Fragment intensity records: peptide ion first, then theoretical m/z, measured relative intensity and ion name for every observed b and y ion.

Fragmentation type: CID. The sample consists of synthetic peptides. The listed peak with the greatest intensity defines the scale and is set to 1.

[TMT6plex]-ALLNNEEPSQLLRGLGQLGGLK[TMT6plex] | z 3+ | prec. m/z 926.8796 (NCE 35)
peak(273.694, 0.01) "y3 2+"
peak(301.207, 0.06) "b1"
peak(376.276, 0.08) "y1"
peak(414.291, 0.13) "b2"
peak(489.360, 0.02) "y2"
peak(527.375, 0.12) "b3"
peak(546.381, 0.04) "y3"
peak(603.403, 0.13) "y4"
peak(614.390, 0.03) "y10 2+"
peak(641.418, 0.08) "b4"
peak(670.932, 0.03) "y11 2+"
peak(716.487, 0.08) "y5"
peak(727.474, 0.03) "y12 2+"
peak(755.461, 0.06) "b5"
peak(791.504, 0.03) "y13 2+"
peak(835.020, 0.02) "y14 2+"
peak(844.545, 0.02) "y6"
peak(854.483, 0.08) "b13 2+"
peak(882.994, 0.02) "b14 2+"
peak(883.546, 1.00) "y15 2+"
peak(884.504, 0.22) "b6"
peak(901.567, 0.10) "y7"
peak(939.536, 0.07) "b15 2+"
peak(948.067, 0.14) "y16 2+"
peak(968.047, 0.04) "b16 2+"
peak(1012.589, 0.11) "y17 2+"
peak(1013.547, 0.41) "b7"
peak(1014.651, 0.14) "y8"
peak(1032.076, 0.12) "b17 2+"
peak(1069.610, 0.14) "y18 2+"
peak(1071.672, 0.14) "y9"
peak(1088.618, 0.07) "b18 2+"
peak(1117.129, 0.05) "b19 2+"
peak(1126.632, 0.38) "y19 2+"
peak(1145.640, 0.06) "b20 2+"
peak(1183.174, 0.32) "y20 2+"
peak(1197.631, 0.02) "b9"
peak(1202.182, 0.11) "b21 2+"
peak(1227.773, 0.02) "y10"
peak(1239.716, 0.25) "y21 2+"
peak(1325.690, 0.03) "b10"
peak(1340.858, 0.01) "y11"
peak(1438.774, 0.03) "b11"
peak(1453.942, 0.01) "y12"
peak(1551.858, 0.02) "b12"
peak(1766.085, 0.03) "y15"
peak(1878.065, 0.01) "b15"

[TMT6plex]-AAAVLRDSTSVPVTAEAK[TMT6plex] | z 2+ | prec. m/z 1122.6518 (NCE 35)
peak(372.244, 0.02) "b2"
peak(376.276, 0.09) "y1"
peak(443.282, 0.05) "b3"
peak(447.313, 0.21) "y2"
peak(542.350, 0.05) "b4"
peak(576.355, 0.09) "y3"
peak(647.393, 0.08) "y4"
peak(650.875, 0.02) "b11 2+"
peak(655.434, 0.04) "b5"
peak(699.401, 0.02) "b12 2+"
peak(748.440, 0.20) "y5"
peak(795.438, 0.02) "y13 2+"
peak(799.459, 0.03) "b14 2+"
peak(811.535, 0.06) "b6"
peak(834.978, 0.02) "b15 2+"
peak(847.509, 0.02) "y6"
peak(851.980, 0.01) "y14 2+"
peak(899.499, 0.11) "b16 2+"
peak(901.515, 0.02) "y15 2+"
peak(926.562, 0.48) "b7"
peak(935.018, 0.03) "b17 2+"
peak(937.033, 0.03) "y16 2+"
peak(944.561, 1.00) "y7"
peak(972.552, 0.06) "y17 2+"
peak(1013.594, 0.06) "b8"
peak(1043.630, 0.19) "y8"
peak(1130.662, 0.04) "y9"
peak(1201.674, 0.07) "b10"
peak(1231.710, 0.04) "y10"
peak(1300.742, 0.70) "b11"
peak(1318.742, 0.38) "y11"
peak(1397.795, 0.01) "b12"
peak(1433.769, 0.10) "y12"
peak(1496.863, 0.17) "b13"
peak(1589.870, 0.04) "y13"
peak(1597.911, 0.06) "b14"
peak(1668.948, 0.09) "b15"
peak(1702.954, 0.03) "y14"
peak(1797.991, 0.30) "b16"
peak(1802.022, 0.02) "y15"
peak(1869.028, 0.15) "b17"
peak(1873.059, 0.01) "y16"
peak(1944.096, 0.02) "y17"

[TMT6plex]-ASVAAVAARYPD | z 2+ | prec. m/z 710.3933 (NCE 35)
peak(231.098, 0.08) "y2"
peak(301.207, 0.14) "b1"
peak(388.239, 0.23) "b2"
peak(394.161, 0.04) "y3"
peak(487.308, 0.32) "b3"
peak(513.817, 1.00) "b9 2+"
peak(516.777, 0.02) "y10 2+"
peak(550.262, 0.10) "y4"
peak(558.345, 0.25) "b4"
peak(560.293, 0.06) "y11 2+"
peak(595.348, 0.52) "b10 2+"
peak(621.299, 0.15) "y5"
peak(629.382, 0.52) "b5"
peak(643.875, 0.80) "b11 2+"
peak(692.336, 0.63) "y6"
peak(728.450, 0.27) "b6"
peak(791.405, 0.13) "y7"
peak(799.488, 0.17) "b7"
peak(862.442, 0.20) "y8"
peak(870.525, 0.15) "b8"
peak(933.479, 0.57) "y9"
peak(1026.626, 0.08) "b9"
peak(1032.547, 0.11) "y10"
peak(1119.579, 0.21) "y11"
peak(1189.689, 0.04) "b10"

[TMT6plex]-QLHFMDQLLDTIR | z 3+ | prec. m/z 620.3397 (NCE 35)
peak(288.203, 0.04) "y2"
peak(304.690, 0.02) "b3 2+"
peak(358.229, 0.15) "b1"
peak(365.727, 0.04) "y6 2+"
peak(378.224, 0.71) "b4 2+"
peak(389.251, 0.85) "y3"
peak(443.744, 0.35) "b5 2+"
peak(471.313, 0.38) "b2"
peak(487.269, 0.04) "y8 2+"
peak(504.278, 0.48) "y4"
peak(552.790, 0.02) "y9 2+"
peak(608.372, 1.00) "b3"
peak(626.324, 0.04) "y10 2+"
peak(678.371, 0.13) "b9 2+"
peak(694.853, 0.04) "y11 2+"
peak(730.446, 0.48) "y6"
peak(735.884, 0.33) "b10 2+"
peak(755.440, 0.12) "b4"
peak(786.408, 0.08) "b11 2+"
peak(842.950, 0.08) "b12 2+"
peak(858.504, 0.38) "y7"
peak(886.481, 0.06) "b5"
peak(973.531, 0.54) "y8"
peak(1001.508, 0.08) "b6"
peak(1104.572, 0.31) "y9"
peak(1251.640, 0.08) "y10"

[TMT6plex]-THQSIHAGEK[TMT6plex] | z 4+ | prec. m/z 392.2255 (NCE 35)
peak(253.163, 0.05) "y2 2+"
peak(281.674, 0.12) "y3 2+"
peak(311.842, 0.70) "b6 3+"
peak(335.521, 0.45) "b7 3+"
peak(342.187, 0.05) "b4 2+"
peak(354.528, 0.70) "b8 3+"
peak(366.875, 0.08) "y8 3+"
peak(376.276, 1.00) "y1"
peak(397.542, 0.55) "b9 3+"
peak(398.729, 0.12) "b5 2+"
peak(412.561, 0.08) "y9 3+"
peak(467.259, 0.90) "b6 2+"
peak(468.277, 0.75) "b2"
peak(485.780, 0.02) "y7 2+"
peak(502.777, 0.10) "b7 2+"
peak(505.318, 0.55) "y2"
peak(531.288, 0.22) "b8 2+"
peak(562.340, 0.95) "y3"
peak(633.377, 0.22) "y4"
peak(796.451, 0.02) "b5"

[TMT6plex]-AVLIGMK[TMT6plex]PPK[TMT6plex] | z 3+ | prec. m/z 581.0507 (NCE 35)
peak(237.168, 0.01) "y2 2+"
peak(285.694, 0.04) "y3 2+"
peak(301.207, 0.27) "b1"
peak(376.276, 0.62) "y1"
peak(400.276, 0.32) "b2"
peak(464.323, 0.25) "y4 2+"
peak(473.328, 0.25) "y2"
peak(513.360, 0.43) "b3"
peak(529.843, 0.17) "y5 2+"
peak(558.354, 0.67) "y6 2+"
peak(570.381, 1.00) "y3"
peak(586.385, 0.27) "b7 2+"
peak(614.896, 0.39) "y7 2+"
peak(626.444, 0.34) "b4"
peak(634.912, 0.04) "b8 2+"
peak(671.438, 0.50) "y8 2+"
peak(683.465, 0.21) "b5"
peak(720.972, 0.45) "y9 2+"
peak(814.506, 0.16) "b6"
peak(927.639, 0.05) "y4"
peak(1115.701, 0.05) "y6"
peak(1171.764, 0.09) "b7"
peak(1228.785, 0.01) "y7"

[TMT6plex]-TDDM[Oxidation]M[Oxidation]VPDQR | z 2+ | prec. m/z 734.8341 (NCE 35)
peak(303.178, 1.00) "y2"
peak(446.245, 0.16) "b2"
peak(515.257, 0.11) "y4"
peak(561.272, 0.42) "b3"
peak(908.396, 0.26) "y7"
peak(954.411, 0.16) "b6"
peak(1023.423, 0.11) "y8"
peak(1166.491, 1.00) "b8"

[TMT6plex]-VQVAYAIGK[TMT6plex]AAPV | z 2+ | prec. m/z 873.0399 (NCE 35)
peak(329.239, 0.03) "b1"
peak(457.297, 0.06) "b2"
peak(556.366, 0.05) "b3"
peak(627.403, 0.06) "b4"
peak(694.937, 0.20) "b9 2+"
peak(714.471, 0.01) "y5"
peak(730.456, 0.28) "b10 2+"
peak(765.974, 1.00) "b11 2+"
peak(771.493, 0.07) "y6"
peak(790.466, 0.06) "b5"
peak(814.500, 0.01) "b12 2+"
peak(861.503, 0.04) "b6"
peak(884.577, 0.03) "y7"
peak(955.614, 0.04) "y8"
peak(974.587, 0.07) "b7"
peak(1031.609, 0.02) "b8"
peak(1118.677, 0.04) "y9"
peak(1189.714, 0.05) "y10"
peak(1288.783, 0.02) "y11"
peak(1416.841, 0.03) "y12"

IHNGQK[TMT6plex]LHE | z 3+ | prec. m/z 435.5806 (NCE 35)
peak(251.150, 0.19) "b2"
peak(285.119, 0.05) "y2"
peak(365.193, 0.02) "b3"
peak(378.234, 0.02) "y4 2+"
peak(398.203, 0.71) "y3"
peak(454.269, 0.09) "b6 2+"
peak(470.774, 0.12) "y6 2+"
peak(510.811, 0.19) "b7 2+"
peak(527.796, 1.00) "y7 2+"
peak(579.341, 0.06) "b8 2+"
peak(596.325, 0.10) "y8 2+"